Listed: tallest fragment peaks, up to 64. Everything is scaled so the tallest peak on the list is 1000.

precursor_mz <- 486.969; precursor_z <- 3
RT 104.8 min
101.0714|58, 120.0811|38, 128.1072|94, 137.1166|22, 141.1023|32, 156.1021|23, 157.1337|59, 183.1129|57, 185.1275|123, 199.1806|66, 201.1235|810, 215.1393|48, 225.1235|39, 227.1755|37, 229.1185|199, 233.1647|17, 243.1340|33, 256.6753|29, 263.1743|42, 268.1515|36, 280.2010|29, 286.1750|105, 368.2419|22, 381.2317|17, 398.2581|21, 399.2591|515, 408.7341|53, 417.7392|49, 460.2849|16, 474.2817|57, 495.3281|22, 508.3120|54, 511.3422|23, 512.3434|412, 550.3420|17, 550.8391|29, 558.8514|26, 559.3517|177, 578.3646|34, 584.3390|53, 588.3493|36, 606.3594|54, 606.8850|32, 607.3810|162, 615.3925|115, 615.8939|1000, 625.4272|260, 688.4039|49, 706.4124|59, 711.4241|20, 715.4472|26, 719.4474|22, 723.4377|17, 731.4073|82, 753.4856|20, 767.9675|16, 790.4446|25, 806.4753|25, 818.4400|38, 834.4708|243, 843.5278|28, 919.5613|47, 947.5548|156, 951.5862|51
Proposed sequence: DLLR[Label:13C(6)15N(4)]PTQLIITR[Label:13C(6)15N(4)], probability 99%
Mods: a heavy SILAC label on R4 and a heavy SILAC label on R12
Elemental formula: C52[13C]12H115N11[15N]8O18
Monoisotopic mass: 1457.8833 Da
Explained intensity: 81%
Cleavages seen: 9 of 11
Protein's organism: Drosophila melanogaster
Precursor neutral mass: 1457.885 Da
Stretches of unproven order: D1-L2, P5-T6
Fragment ions: {"615.89": "y10 2+", "201.12": "a2", "399.26": "y3", "512.34": "y4", "625.43": "y5", "834.47": "b7", "229.12": "b2", "559.35": "y9 2+", "607.38": "y10-NH3 2+", "947.55": "b8", "185.13": "y1", "286.18": "y2", "199.18": "int LL-CO", "706.41": "b6", "101.07": "imm(Q)", "474.28": "b8 2+", "508.31": "b4", "408.73": "b7-H2O 2+", "951.59": "y8", "417.74": "b7 2+", "688.40": "b6-H2O", "215.14": "int IT", "919.56": "a8", "227.18": "int LL", "578.36": "b10-H2O 2+", "606.89": "y10-H2O 2+", "280.20": "int LR[Label:13C(6)15N(4)]", "256.68": "y4 2+", "550.84": "y9-NH3 2+", "806.48": "a7", "368.24": "y6-H2O 2+", "753.49": "y6", "550.34": "y9-H2O 2+"}

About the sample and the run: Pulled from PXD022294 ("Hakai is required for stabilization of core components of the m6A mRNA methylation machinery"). organism=Drosophila melanogaster. Conditions of this sample: strain: S2R+; material: cells; silac mix: Hakai knockdown (heavy) vs lacZ control knockdown (light), forward. Cleavage enzyme: trypsin. The spectra come from Q Exactive Plus, and fragmentation was by HCD.